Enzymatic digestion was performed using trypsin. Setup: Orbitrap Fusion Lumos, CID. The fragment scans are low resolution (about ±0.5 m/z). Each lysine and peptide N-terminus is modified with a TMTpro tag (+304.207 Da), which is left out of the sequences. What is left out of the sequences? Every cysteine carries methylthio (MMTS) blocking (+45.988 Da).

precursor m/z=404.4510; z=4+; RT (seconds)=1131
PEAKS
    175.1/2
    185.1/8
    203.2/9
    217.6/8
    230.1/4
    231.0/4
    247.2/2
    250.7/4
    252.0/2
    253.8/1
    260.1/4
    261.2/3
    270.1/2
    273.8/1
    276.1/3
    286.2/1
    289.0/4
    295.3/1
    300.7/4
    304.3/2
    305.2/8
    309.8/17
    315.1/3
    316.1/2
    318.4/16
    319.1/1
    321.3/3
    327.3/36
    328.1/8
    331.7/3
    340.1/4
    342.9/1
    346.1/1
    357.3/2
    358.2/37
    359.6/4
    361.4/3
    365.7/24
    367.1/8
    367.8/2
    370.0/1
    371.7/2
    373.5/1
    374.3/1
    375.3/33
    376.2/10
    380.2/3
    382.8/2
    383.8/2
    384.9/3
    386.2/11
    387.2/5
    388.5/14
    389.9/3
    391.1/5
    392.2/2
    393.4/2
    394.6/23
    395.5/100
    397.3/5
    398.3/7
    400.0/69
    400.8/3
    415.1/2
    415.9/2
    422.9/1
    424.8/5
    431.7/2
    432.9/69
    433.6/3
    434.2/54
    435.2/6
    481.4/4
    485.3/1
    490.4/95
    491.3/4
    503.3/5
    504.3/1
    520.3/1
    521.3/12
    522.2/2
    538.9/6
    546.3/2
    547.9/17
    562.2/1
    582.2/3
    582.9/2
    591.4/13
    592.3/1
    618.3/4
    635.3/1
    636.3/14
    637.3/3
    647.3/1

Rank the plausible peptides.
ESDDDSRPPHR
Certainty: very strong, 99%
Close rivals: none in contention

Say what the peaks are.
375.3 y(6)(2+), 432.9 y(7)(2+), 490.4 y(8)(2+), 327.3 y(8)(3+), 547.9 y(9)(2+), 365.7 y(9)(3+), 591.4 y(10)(2+), 394.6 y(10)(3+), 434.2 b(1), 521.3 b(2), 636.3 b(3), 400.0 prec-H2O(4+), 435.2 b(1) M+1, 522.2 b(2) M+1, 637.3 b(3) M+1

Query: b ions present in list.
b1, b2 and b3.

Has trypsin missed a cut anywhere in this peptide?
None were missed.

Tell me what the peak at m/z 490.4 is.
Peak at m/z 490.4, assigned y(8)(2+): the last 8 residues (DDSRPPHR), charge 2+.

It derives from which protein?
Microtubule cross-linking factor 3 (MTCL3, Q5TF21), residues 761 to 771.